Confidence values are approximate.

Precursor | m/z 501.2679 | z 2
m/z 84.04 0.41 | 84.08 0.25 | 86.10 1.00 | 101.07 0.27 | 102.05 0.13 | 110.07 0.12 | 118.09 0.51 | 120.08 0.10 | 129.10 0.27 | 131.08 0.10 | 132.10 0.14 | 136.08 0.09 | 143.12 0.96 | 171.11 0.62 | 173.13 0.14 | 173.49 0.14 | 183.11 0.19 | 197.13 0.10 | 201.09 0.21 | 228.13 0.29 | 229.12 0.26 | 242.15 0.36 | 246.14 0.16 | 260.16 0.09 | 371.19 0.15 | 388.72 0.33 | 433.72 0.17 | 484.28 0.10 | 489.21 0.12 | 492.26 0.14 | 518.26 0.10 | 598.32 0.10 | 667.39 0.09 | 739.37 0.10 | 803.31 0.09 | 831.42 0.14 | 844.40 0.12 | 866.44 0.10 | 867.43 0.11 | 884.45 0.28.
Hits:
1) AVAELNGTQV | 0.99
PTMs: none | Formula: C42H72N12O16 | From protein: Negative elongation factor E (NELFE, P18615) | Protein positions: 311-320
Peak assignments: 84.04: imm E-H2O, 86.10: imm L/I, 101.07: imm Q, 102.05: imm E, 118.09: y1, 143.12: a2, 171.11: b2, 201.09: int(AE), 228.13: y2-H2O, 229.12: y2-NH3, 242.15: b3, 246.14: y2, 371.19: b4, 484.28: b5, 492.26: precursor-H2O²⁺, 518.26: y5, 598.32: b6, 739.37: b8-NH3, 831.42: y8, 866.44: b9-H2O, 867.43: b9-NH3, 884.45: b9

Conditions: Species sampled: Homo sapiens. HLA-I complexes from SK-N-MC/HLA-A*02:01 cells were immunoprecipitated (bb7.2 then w6/32) and acid-eluted. Peptides were fractionated on monolithic C18 RP-HPLC into pools, then analysed label-free on an Orbitrap Fusion. Conditions of this sample: run type: fraction series; strain: SK-N-MC expressing HLA-A*02:01; material: cells; health: Ewing sarcoma; treatment: interferon gamma; dose: 100 IU/mL; time: 24 h; extract: HLA class I peptides (bb7.2 immunoprecipitation); fraction: 4. The samples were not digested with a protease. How were the spectra acquired? On Orbitrap Fusion, using HCD.